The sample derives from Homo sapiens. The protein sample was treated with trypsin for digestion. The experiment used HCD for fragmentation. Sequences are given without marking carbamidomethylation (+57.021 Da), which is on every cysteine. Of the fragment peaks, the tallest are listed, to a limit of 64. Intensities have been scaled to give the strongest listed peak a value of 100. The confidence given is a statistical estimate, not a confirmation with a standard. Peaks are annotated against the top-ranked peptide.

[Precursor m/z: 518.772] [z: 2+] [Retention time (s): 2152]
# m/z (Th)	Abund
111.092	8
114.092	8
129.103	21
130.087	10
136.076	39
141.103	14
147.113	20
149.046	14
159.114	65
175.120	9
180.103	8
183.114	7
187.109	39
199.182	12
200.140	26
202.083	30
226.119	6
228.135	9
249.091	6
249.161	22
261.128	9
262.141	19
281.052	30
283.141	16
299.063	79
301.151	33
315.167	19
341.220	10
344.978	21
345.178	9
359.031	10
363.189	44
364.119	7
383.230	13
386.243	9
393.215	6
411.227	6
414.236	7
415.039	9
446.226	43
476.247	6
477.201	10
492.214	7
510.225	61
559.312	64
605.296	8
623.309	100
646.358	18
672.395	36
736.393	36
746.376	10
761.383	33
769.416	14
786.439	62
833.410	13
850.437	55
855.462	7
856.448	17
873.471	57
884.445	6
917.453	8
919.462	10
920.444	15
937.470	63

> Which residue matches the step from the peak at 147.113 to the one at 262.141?
Observed difference: 115.028. Matching residue: aspartate (D). Residue mass: 115.027.

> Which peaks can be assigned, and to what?
129.103 -> y(1)-H2O; 130.087 -> y(1)-NH3; 147.113 -> y(1); 159.114 -> a(2); 187.109 -> b(2); 200.140 -> internal NL-CO; 202.083 -> internal SN; 228.135 -> internal NL; 249.091 -> internal M[Oxidation]T; 261.128 -> internal LM[Oxidation]; 262.141 -> y(2); 283.141 -> b(3)-H2O; 301.151 -> b(3); 315.167 -> internal SNL; 341.220 -> internal NLL; 345.178 -> y(3)-H2O; 363.189 -> y(3); 364.119 -> internal M[Oxidation]TD; 386.243 -> a(4); 414.236 -> b(4); 446.226 -> y(4)-CH4SO; 477.201 -> internal LM[Oxidation]TD; 492.214 -> y(4)-H2O; 510.225 -> y(4); 559.312 -> y(5)-CH4SO; 605.296 -> y(5)-H2O; 623.309 -> y(5); 672.395 -> y(6)-CH4SO; 736.393 -> y(6); 786.439 -> y(7)-CH4SO; 833.410 -> y(7)-NH3; 850.437 -> y(7); 873.471 -> y(8)-CH4SO; 919.462 -> y(8)-H2O; 920.444 -> y(8)-NH3; 937.470 -> y(8)

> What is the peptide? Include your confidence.
VSNLLM[Oxidation]TDK, probability 99%

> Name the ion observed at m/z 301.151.
The peak at m/z 301.151 is assigned to b(3), which represents the first 3 residues (VSN), charge 1+.

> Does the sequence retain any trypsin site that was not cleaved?
Zero.

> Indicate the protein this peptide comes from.
Cyclin-dependent kinase 10 (CDK10, Q15131), residues 166 to 174.